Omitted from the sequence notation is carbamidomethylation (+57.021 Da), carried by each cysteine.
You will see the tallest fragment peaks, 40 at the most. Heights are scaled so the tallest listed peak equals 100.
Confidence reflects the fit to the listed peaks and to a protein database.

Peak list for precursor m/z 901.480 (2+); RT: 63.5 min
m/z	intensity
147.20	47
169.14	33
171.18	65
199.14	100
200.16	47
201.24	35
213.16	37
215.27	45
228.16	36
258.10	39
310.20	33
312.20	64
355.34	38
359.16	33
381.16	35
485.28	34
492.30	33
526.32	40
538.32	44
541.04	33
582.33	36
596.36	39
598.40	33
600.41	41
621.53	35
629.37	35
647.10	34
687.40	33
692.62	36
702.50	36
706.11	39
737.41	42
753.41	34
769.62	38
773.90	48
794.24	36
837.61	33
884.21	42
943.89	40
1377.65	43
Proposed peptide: VVLLTQEMDAGIQAWK (90%)
Monoisotopic mass: 1800.9444 Da | Cleavages seen: 6 of 15 | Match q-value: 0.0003 | Protein match: Large ribosomal subunit protein mL52 (Mrpl52, Q9D0Y8) | Position in protein: 76-91 | Protein's organism: Mus musculus | Residues the ladder does not order: Q6-A10, G11-W15
Fragment matches: y(1) at 147.20, y(6) at 702.50, y(12) at 1377.65, b(2) at 199.14, b(3) at 312.20, b(5) at 526.32, a(2) at 171.18

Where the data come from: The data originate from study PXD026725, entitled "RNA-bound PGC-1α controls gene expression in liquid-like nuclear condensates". The sample material stems from Mus musculus. Enzyme: trypsin. Fragment masses are of low resolution, good to about 0.5 m/z.